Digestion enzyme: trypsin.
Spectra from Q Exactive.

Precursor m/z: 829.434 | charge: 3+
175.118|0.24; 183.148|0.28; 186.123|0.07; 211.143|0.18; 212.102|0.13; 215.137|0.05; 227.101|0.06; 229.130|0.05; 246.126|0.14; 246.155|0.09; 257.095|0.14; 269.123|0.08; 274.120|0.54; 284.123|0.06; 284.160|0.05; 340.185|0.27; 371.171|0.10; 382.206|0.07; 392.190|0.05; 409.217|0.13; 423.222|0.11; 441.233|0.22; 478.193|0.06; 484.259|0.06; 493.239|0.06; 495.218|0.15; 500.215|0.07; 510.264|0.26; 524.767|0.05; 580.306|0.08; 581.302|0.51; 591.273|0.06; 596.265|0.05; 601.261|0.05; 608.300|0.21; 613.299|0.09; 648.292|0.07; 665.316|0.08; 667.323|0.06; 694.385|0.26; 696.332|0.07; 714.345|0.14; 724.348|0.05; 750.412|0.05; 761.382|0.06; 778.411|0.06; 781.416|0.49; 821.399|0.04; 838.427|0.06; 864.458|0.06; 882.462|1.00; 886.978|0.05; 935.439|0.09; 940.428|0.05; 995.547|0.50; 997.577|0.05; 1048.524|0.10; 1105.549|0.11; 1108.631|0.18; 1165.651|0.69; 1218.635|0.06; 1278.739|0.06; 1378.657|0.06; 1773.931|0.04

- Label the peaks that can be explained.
  - y1 +R, 175.118
- y2 +A, 246.155
- y3 +Y, 409.217
- y4 +T, 510.264
- y5 +A, 581.302
- y6 +L, 694.385
- y7 +S, 781.416
- y8 +T, 882.462
- y9 +I, 995.547
- y10 +L, 1108.631
- y11 +G, 1165.651
- y12 +I, 1278.739
- y17^2, 886.978
- b2 +IC[Carbamidomethyl], 274.120
- b3 +P, 371.171
- b4 +I, 484.259
- b5 +E, 613.299
- b6 +T, 714.345
- b13, 1378.657
- y2-17, 229.130
- y3-17, 392.190
- y4-17, 493.239
- y7-18^2, 382.206
- y8-18, 864.458
- b6-18, 696.332
- a2, 246.126
- internal-PI-28, 183.148
- internal-PI, 211.143
- internal-PN, 212.102
- internal-IT, 215.137
- internal-PE, 227.101
- internal-GPN, 269.123
- internal-PEG, 284.123
- internal-PIE, 340.185
- internal-PIET, 441.233
- internal-PEGPN, 495.218
- internal-C[Carbamidomethyl]PIE, 500.215
- internal-PEGPNI, 608.300
- internal-PIETPE, 667.323

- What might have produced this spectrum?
  #1 IC[Carbamidomethyl]PIETPEGPNIGLITSLATYAR (99%)

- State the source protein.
  DNA-directed RNA polymerase subunit beta (rpoB, A0A0K2GAJ6), residues 565 to 587.

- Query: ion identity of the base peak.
  The signal at m/z 882.462 is annotated y8: the last 8 residues (TSLATYAR), charge 1+.

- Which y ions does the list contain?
  y1, y2, y3, y4, y5, y6, y7, y8, y9, y10, y11, y12 and y17.

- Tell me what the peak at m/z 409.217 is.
  That peak, m/z 409.217, is y3: the last 3 residues (YAR), charge 1+.